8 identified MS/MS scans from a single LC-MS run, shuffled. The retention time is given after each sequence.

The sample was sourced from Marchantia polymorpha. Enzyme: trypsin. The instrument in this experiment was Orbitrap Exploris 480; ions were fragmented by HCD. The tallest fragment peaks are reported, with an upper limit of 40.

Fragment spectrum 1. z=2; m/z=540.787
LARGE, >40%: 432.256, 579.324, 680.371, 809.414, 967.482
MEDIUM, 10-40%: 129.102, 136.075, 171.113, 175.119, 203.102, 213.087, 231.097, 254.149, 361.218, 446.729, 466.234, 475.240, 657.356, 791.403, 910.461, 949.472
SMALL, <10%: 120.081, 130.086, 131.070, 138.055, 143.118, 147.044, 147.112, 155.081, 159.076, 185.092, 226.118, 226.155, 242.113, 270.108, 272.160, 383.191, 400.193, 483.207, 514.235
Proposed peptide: LGTETFASVR
How sure: 0.99
Close rivals: nothing close
Peak labels: y1 = 175.119; y3 = 361.218; y4 = 432.256; y5 = 579.324; y6 = 680.371; y7 = 809.414; y8 = 910.461; y9 = 967.482; b2 = 171.113; b3 = 272.160; y7-H2O = 791.403; y8-H2O++ = 446.729; y9-H2O = 949.472; y9-H2O++ = 475.240; b3-H2O = 254.149; b4-H2O = 383.191; a2 = 143.118; internal-GT = 159.076; internal-TE-CO = 203.102; internal-TE-H2O = 213.087; internal-TE = 231.097; immonium F = 120.081
Recorded at 59.0 min

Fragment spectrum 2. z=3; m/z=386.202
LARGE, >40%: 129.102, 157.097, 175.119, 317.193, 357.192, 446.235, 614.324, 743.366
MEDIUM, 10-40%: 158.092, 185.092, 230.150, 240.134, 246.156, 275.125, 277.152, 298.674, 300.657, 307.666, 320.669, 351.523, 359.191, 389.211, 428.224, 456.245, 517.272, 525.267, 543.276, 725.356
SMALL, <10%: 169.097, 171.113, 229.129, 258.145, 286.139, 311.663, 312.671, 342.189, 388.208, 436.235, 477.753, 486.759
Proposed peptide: SPTKEPAEAAR
How sure: 0.99
Close rivals: nothing close
Peak labels: y1 = 175.119; y2 = 246.156; y3 = 317.193; y4 = 446.235; y5 = 517.272; y6 = 614.324; y6++ = 307.666; y7 = 743.366; y8++ = 436.235; y9++ = 486.759; y10+++ = 357.192; b2 = 185.092; b3 = 286.139; b5 = 543.276; b6++ = 320.669; y1-NH3 = 158.092; y2-NH3 = 229.129; y4-H2O = 428.224; y7-H2O = 725.356; y9-H2O++ = 477.753; b5-H2O = 525.267; b6-H2O++ = 311.663; a2 = 157.097; a3 = 258.145; internal-PA = 169.097; internal-TK = 230.150; internal-TKE = 359.191; internal-PTKE = 456.245
Recorded at 13.9 min

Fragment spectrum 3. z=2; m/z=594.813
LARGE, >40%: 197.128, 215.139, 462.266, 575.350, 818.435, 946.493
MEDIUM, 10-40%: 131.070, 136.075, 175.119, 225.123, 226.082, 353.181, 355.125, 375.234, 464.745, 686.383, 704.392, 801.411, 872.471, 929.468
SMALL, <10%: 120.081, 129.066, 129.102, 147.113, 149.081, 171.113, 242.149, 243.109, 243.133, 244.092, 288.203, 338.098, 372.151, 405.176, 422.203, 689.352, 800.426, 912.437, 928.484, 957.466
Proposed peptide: ELQNELSSIR
How sure: 0.99
Close rivals: nothing close
Peak labels: y1 = 175.119; y2 = 288.203; y3 = 375.234; y4 = 462.266; y5 = 575.350; y6 = 704.392; y7 = 818.435; y8 = 946.493; b2 = 243.133; y6-H2O = 686.383; y7-H2O = 800.426; y7-NH3 = 801.411; y8-H2O = 928.484; y8-NH3 = 929.468; y8-H2O++ = 464.745; b2-H2O = 225.123; b3-H2O = 353.181; a2 = 215.139; internal-NE-H2O = 226.082; internal-LQ = 242.149; internal-QN = 243.109; internal-NE = 244.092; internal-QNE = 372.151
Recorded at 64.3 min

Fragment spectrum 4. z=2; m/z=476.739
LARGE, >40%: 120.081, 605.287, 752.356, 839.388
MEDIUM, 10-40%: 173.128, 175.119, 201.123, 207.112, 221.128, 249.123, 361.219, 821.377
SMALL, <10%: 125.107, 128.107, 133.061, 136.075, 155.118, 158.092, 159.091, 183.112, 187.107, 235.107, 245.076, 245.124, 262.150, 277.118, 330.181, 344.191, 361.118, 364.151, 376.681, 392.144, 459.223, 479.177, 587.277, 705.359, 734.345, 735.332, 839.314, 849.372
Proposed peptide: LSFEDVSR
How sure: 0.99
Close rivals: nothing close
Peak labels: y1 = 175.119; y2 = 262.150; y3 = 361.219; y5 = 605.287; y6 = 752.356; y6++ = 376.681; y7 = 839.388; b2 = 201.123; y1-NH3 = 158.092; y2-NH3 = 245.124; y3-NH3 = 344.191; y5-H2O = 587.277; y6-H2O = 734.345; y6-NH3 = 735.332; y7-H2O = 821.377; b2-H2O = 183.112; b3-H2O = 330.181; b4-H2O = 459.223; a2 = 173.128; internal-VS = 187.107; internal-SF-CO = 207.112; internal-SF = 235.107; internal-ED = 245.076; internal-FE-CO = 249.123; internal-FE = 277.118; internal-SFE = 364.151; internal-FED = 392.144; internal-SFED = 479.177; immonium F = 120.081
Recorded at 64.3 min

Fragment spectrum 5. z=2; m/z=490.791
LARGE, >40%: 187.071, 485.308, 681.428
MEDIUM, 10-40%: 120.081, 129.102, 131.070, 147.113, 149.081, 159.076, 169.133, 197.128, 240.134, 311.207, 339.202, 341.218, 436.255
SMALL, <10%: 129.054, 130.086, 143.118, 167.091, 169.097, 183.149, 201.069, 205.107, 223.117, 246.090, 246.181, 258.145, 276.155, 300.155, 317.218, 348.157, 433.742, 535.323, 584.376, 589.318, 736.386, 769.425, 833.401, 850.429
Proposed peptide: DALPVPAAVK
How sure: 0.99
Close rivals: nothing close
Peak labels: y1 = 147.113; y2 = 246.181; y3 = 317.218; y5 = 485.308; y6 = 584.376; y7 = 681.428; y7++ = 341.218; b2 = 187.071; b3 = 300.155; y1-H2O = 129.102; y1-NH3 = 130.086; a2 = 159.076; internal-PA = 169.097; internal-PV-CO = 169.133; internal-PV = 197.128; internal-PAA = 240.134; internal-VPAA = 339.202; internal-PVPAA = 436.255; internal-PVPAAV = 535.323
Recorded at 64.1 min

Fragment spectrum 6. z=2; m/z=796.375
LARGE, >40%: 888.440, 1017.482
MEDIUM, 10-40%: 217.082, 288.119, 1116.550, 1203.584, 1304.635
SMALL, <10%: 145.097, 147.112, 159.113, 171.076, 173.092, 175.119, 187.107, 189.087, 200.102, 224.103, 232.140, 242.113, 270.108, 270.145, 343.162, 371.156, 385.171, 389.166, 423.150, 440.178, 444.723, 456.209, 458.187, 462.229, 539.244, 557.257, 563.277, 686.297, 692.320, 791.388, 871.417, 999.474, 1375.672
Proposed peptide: TDATSVEPVETTEGR
How sure: 0.99
Close rivals: nothing close
Peak labels: y1 = 175.119; y2 = 232.140; y4 = 462.229; y5 = 563.277; y6 = 692.320; y7 = 791.388; y8 = 888.440; y8++ = 444.723; y9 = 1017.482; y10 = 1116.550; y11 = 1203.584; y12 = 1304.635; y13 = 1375.672; b2 = 217.082; b3 = 288.119; b4 = 389.166; y8-NH3 = 871.417; y9-H2O = 999.474; b3-H2O = 270.108; b4-H2O = 371.156; b5-H2O = 458.187; b6-H2O = 557.257; b7-H2O = 686.297; a2 = 189.087; internal-AT-CO = 145.097; internal-SV-CO = 159.113; internal-AT = 173.092; internal-SV = 187.107
Recorded at 47.3 min

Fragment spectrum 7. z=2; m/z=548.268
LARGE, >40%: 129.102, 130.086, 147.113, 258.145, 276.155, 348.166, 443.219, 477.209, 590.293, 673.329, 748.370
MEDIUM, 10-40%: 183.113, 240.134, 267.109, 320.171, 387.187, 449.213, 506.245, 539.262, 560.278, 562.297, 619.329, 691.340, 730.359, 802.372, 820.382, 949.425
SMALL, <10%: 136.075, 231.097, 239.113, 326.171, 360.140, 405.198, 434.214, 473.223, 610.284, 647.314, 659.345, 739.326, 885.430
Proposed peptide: [Gln->pyro-Glu]-QVHELTEEK
How sure: 0.99
Close rivals: nothing close
Peak labels: y1 = 147.113; y2 = 276.155; y3 = 405.198; y4 = 506.245; y5 = 619.329; y6 = 748.370; y7 = 885.430; y7++ = 443.219; b3 = 348.166; b4 = 477.209; b5 = 590.293; b6 = 691.340; b7 = 820.382; b8 = 949.425; y1-H2O = 129.102; y1-NH3 = 130.086; y2-H2O = 258.145; y3-H2O = 387.187; y6-H2O = 730.359; y7-H2O++ = 434.214; b6-H2O = 673.329; b7-H2O = 802.372; a2 = 183.113; a3 = 320.171; a4 = 449.213; a5 = 562.297; precursor-H2O++ = 539.262; internal-TE = 231.097; internal-HE-CO = 239.113; internal-HE = 267.109; internal-TEE = 360.140; internal-ELTE = 473.223
Recorded at 42.6 min

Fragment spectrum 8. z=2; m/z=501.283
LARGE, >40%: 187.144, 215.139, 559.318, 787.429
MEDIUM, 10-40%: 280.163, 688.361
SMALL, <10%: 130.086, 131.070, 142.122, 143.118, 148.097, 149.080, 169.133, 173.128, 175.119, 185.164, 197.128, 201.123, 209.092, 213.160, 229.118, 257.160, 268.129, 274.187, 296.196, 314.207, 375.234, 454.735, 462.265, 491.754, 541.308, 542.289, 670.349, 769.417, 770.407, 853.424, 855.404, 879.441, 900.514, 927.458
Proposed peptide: TLVEPSTVR
How sure: 0.99
Close rivals: nothing close
Peak labels: y1 = 175.119; y2 = 274.187; y3 = 375.234; y4 = 462.265; y5 = 559.318; y5++ = 280.163; y6 = 688.361; y7 = 787.429; y8 = 900.514; b2 = 215.139; b3 = 314.207; y2-NH3 = 257.160; y5-H2O = 541.308; y5-NH3 = 542.289; y6-H2O = 670.349; y7-H2O = 769.417; y7-NH3 = 770.407; b2-H2O = 197.128; b3-H2O = 296.196; a2 = 187.144; internal-TV-CO = 173.128; internal-LV-CO = 185.164; internal-TV = 201.123; internal-LV = 213.160; internal-VE = 229.118
Recorded at 42.8 min